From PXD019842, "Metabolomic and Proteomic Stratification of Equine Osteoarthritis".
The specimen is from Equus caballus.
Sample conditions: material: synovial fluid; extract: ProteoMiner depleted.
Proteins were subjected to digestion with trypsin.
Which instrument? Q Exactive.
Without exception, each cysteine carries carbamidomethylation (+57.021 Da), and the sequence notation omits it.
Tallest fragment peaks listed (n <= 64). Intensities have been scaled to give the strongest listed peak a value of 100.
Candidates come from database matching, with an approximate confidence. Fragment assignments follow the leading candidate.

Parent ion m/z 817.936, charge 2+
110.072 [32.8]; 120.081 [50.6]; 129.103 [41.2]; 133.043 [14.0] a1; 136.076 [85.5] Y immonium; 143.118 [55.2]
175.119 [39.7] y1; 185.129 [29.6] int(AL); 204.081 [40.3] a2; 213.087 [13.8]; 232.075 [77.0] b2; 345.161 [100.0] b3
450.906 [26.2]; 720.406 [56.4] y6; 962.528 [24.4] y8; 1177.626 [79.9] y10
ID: CALLSQEIPAITYR
Confidence: 90%
Molecular formula: C72H119N19O22S
Intensity explained: 71%
Bond coverage: 6 of 13
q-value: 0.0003
Taxon: Equus caballus
Neutral mass: 1633.857 Da